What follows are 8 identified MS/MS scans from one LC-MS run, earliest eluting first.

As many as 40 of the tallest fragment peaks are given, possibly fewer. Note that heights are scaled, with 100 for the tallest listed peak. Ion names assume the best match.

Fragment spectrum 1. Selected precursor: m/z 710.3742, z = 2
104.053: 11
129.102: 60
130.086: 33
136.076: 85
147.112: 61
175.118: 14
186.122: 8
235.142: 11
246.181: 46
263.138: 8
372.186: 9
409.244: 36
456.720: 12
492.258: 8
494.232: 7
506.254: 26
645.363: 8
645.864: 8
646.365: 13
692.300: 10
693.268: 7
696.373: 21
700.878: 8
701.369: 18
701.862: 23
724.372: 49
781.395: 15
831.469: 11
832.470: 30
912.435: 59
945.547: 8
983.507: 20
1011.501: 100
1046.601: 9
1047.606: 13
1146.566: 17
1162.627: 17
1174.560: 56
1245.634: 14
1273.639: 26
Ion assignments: 147.112 = y1 +K, 246.181 = y2 +V, 409.244 = y3 +Y, 696.373 = y6 +GMV, 724.372 = b7, 781.395 = b8 +G, 912.435 = b9 +M, 456.720 = b9^2+, 1011.501 = b10 +V, 506.254 = b10^2+, 1174.560 = b11 +Y, 1273.639 = b12 +V, 129.102 = y1-H2O, 130.086 = y1-NH3, 983.507 = a10, 1146.566 = a11, 1245.634 = a12, 701.369 = p-H2O^2+, 701.862 = p-NH3^2+, 235.142 = int VY-CO, 263.138 = int VY, 104.053 = M immonium, 136.076 = Y immonium
Proposed sequence: RPQVGAN(deam)GMVYVK, probability 0.95
Calculated monoisotopic mass: 1418.7340 Da

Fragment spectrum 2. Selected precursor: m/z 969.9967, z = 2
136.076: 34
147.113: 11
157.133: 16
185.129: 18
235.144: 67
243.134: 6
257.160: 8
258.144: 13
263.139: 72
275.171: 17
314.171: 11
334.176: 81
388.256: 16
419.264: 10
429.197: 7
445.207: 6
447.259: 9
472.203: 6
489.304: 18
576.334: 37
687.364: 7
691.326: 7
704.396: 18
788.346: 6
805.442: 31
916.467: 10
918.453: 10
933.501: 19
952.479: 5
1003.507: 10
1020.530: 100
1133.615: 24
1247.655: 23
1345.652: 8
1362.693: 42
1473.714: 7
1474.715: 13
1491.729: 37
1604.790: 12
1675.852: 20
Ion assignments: 147.113 = y1 +K, 275.171 = y2 +Q, 388.256 = y3 +L, 489.304 = y4 +T, 576.334 = y5 +S, 704.396 = y6 +Q, 805.442 = y7 +T, 933.501 = y8 +Q, 1020.530 = y9 +S, 1133.615 = y10 +L, 1247.655 = y11 +N, 1362.693 = y12 +D, 1491.729 = y13 +E, 1675.852 = y15 +AL, 263.139 = b2 +YV, 334.176 = b3 +A, 447.259 = b4 +L, 691.326 = b6 +ED, 918.453 = b8 +NL, 257.160 = y2-H2O, 258.144 = y2-NH3, 687.364 = y6-NH3, 916.467 = y8-NH3, 1003.507 = y9-NH3, 1473.714 = y13-H2O, 1474.715 = y13-NH3, 788.346 = b7-NH3, 235.144 = a2, 419.264 = a4, 157.133 = int AL-CO, 185.129 = int AL, 243.134 = int LE, 314.171 = int ALE, 429.197 = int ALED, 445.207 = int SQTQ, 472.203 = int LEDN, 136.076 = Y immonium
Proposed sequence: YVALEDNLSQTQSTLQK selected as M+1, probability 0.99
Calculated monoisotopic mass: 1936.9742 Da

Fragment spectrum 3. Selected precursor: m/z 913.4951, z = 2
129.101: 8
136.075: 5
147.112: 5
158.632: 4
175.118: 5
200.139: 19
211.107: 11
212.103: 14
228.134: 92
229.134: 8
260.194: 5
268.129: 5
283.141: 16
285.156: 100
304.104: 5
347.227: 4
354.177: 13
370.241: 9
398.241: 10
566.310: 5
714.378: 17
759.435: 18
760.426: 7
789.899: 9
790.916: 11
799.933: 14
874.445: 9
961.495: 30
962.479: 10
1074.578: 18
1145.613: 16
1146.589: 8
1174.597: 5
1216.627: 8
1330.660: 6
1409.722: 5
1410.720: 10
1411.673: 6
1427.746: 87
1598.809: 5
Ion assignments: 147.112 = y1 +K, 260.194 = y2 +L, 347.227 = y3 +S, 759.435 = y7, 961.495 = y9 +SD, 1074.578 = y10 +L, 1145.613 = y11 +A, 1427.746 = y14 +PNA, 714.378 = y14^2+, 228.134 = b2 +NL, 285.156 = b3 +G, 398.241 = b4 +I, 129.101 = y1-H2O, 1410.720 = y14-NH3, 790.916 = y16-NH3^2+, 211.107 = b2-NH3, 268.129 = b3-NH3, 200.139 = a2, 212.103 = int PN, 283.141 = int PNA, 354.177 = int PNAA
Proposed sequence: NLGIPNAALSDGNLQSLK selected as M+1, probability 0.99
Calculated monoisotopic mass: 1823.9741 Da

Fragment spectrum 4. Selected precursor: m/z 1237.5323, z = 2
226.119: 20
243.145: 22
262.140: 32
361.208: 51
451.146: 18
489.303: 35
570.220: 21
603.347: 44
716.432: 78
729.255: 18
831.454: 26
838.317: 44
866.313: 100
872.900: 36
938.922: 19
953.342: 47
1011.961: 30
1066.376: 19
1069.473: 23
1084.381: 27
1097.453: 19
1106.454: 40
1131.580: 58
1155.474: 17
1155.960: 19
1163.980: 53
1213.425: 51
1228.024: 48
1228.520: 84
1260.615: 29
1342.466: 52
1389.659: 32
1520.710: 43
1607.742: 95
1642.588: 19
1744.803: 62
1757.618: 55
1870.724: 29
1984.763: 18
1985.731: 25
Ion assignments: 262.140 = y2 +DK, 361.208 = y3 +V, 489.303 = y4 +K, 603.347 = y5 +N, 716.432 = y6 +L, 831.454 = y7 +D, 1131.580 = y10 +GGW, 1260.615 = y11 +E, 1389.659 = y12 +E, 1520.710 = y13 +M, 1607.742 = y14 +S, 1744.803 = y15 +H, 872.900 = y15^2+, 1011.961 = y17^2+ +FM, 1069.473 = y18^2+ +D, 1155.474 = y20^2+ +GD, 451.146 = b4, 729.255 = b6 +FM, 866.313 = b7 +H, 953.342 = b8 +S, 1084.381 = b9 +M, 1213.425 = b10 +E, 1342.466 = b11 +E, 1642.588 = b14 +GGW, 1757.618 = b15 +D, 1870.724 = b16 +L, 1984.763 = b17 +N, 1106.454 = b19^2+ +KV, 1163.980 = b20^2+ +D, 1066.376 = b9-H2O, 1097.453 = b19-H2O^2+, 838.317 = a7, 1228.024 = p-H2O^2+, 1228.520 = p-NH3^2+, 243.145 = int NK
Proposed sequence: YGDDFMHSMEEGGWDLNKVDK selected as M+1, probability 0.99
Calculated monoisotopic mass: 2472.0362 Da

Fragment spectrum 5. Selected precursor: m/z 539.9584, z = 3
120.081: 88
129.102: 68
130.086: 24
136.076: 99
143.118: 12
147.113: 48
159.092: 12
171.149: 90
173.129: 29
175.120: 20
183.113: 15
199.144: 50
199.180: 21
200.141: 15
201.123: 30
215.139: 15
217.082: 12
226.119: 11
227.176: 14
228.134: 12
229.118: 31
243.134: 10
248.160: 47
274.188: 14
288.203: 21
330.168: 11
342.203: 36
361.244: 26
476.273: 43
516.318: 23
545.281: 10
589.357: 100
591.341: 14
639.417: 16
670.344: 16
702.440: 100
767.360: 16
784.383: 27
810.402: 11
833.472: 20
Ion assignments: 147.113 = y1 +K, 248.160 = y2 +T, 361.244 = y3 +I, 476.273 = y4 +D, 589.357 = y5 +L, 702.440 = y6 +L, 833.472 = y7 +M, 199.144 = b2 +VV, 670.344 = b6, 784.383 = b7 +N, 129.102 = y1-H2O, 130.086 = y1-NH3, 767.360 = b7-NH3, 171.149 = a2, 199.180 = int LL-CO, 201.123 = int LD-CO, 215.139 = int IT, 227.176 = int LL, 229.118 = int LD, 330.168 = int DIT, 342.203 = int LLD
Proposed sequence: VVLDENNMLLDITK selected as M+1, probability 0.99
Calculated monoisotopic mass: 1615.8491 Da

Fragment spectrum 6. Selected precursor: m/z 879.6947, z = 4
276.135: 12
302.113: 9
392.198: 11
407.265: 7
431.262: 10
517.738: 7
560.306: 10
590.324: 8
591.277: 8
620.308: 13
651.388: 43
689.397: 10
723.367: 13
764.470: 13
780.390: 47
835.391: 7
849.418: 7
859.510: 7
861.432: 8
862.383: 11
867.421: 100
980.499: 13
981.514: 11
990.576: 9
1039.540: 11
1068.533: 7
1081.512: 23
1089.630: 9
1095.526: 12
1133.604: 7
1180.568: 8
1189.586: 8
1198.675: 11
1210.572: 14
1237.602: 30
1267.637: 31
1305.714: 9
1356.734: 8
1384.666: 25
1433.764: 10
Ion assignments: 431.262 = y4, 560.306 = y5 +E, 723.367 = y6 +Y, 780.390 = y7 +G, 867.421 = y8 +S, 980.499 = y9 +I, 1095.526 = y10 +D, 1210.572 = y11 +D, 1267.637 = b24^2+, 849.418 = y8-H2O, 1081.512 = b11-H2O, 302.113 = int WD
Proposed sequence: GVWDAEGLTGLKKPTFFIAGSQDDISGYENGIK selected as M+2, probability 0.90
Calculated monoisotopic mass: 3512.7464 Da

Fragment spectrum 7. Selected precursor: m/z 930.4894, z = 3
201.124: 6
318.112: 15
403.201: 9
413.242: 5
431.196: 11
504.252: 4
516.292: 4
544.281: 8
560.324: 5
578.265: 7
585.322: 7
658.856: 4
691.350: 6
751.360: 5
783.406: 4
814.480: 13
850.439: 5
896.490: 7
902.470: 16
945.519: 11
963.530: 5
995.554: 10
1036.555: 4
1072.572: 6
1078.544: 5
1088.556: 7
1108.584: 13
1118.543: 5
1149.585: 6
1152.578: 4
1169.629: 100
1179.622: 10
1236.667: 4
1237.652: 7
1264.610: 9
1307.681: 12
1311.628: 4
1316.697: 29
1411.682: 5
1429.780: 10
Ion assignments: 814.480 = y7, 945.519 = y8 +M, 1108.584 = y9 +Y, 1179.622 = y10 +A, 1307.681 = y12 +GA, 783.406 = b8, 896.490 = b9 +L, 995.554 = b10 +V
Proposed sequence: SGAKPNDLLVVTGDLGAAYMGLQVLER selected as M+2, probability 0.90
Calculated monoisotopic mass: 2786.4637 Da

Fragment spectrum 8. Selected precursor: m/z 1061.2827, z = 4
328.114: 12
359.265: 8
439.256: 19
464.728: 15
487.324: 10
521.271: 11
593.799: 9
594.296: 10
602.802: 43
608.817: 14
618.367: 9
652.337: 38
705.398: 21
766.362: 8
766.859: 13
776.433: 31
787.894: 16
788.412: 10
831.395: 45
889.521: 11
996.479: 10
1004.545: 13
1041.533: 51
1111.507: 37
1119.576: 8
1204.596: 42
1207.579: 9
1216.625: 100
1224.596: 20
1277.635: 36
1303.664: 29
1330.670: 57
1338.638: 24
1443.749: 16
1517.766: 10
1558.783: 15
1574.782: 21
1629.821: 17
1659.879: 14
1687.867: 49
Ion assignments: 359.265 = y3 +VLK, 487.324 = y4 +Q, 618.367 = y5 +M, 705.398 = y6 +S, 776.433 = y7 +A, 889.521 = y8 +I, 1004.545 = y9 +D, 1119.576 = y10 +D, 1216.625 = y11 +P, 608.817 = y11^2+, 1330.670 = y12 +N, 1443.749 = y13 +I, 1558.783 = y14 +D, 1629.821 = y15 +A, 1277.635 = y24^2+, 831.395 = b8, 464.728 = b9^2+ +P, 1041.533 = b10 +L, 521.271 = b10^2+, 1204.596 = b11 +Y, 602.802 = b11^2+, 1303.664 = b12 +V, 652.337 = b12^2+, 1517.766 = b14 +VD, 1574.782 = b15 +G, 787.894 = b15^2+, 1687.867 = b16 +I, 593.799 = b11-H2O^2+, 1659.879 = a16, 328.114 = int PDD, 439.256 = int PLID, 594.296 = b11-H2O^2+ M+1
Proposed sequence: RSISASNDPLYVVDGIPLIDGPNSMADINPDDIASMQVLK selected as M+1, probability 0.90 or RSISASNDPLYVVDGIPLIDGPN(deam)SMADINPDDIASMQVLK, probability 0.05
A deamidated peptide is hard to tell from a heavier isotope of the unmodified one.
Calculated monoisotopic mass: 4240.1032 Da

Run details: organism=Maribacter sp. MAR_2009_72. Sample conditions: strain: MAR_2009_72 (DSM 29384); material: cells; medium: HaHa_100V with 0.3 g/L casamino acids; treatment: galactose; dose: 2 g/L; time: harvest at OD600 0.25. Digestion of the proteins employed trypsin. Fragmentation: HCD; instrument: Q Exactive HF.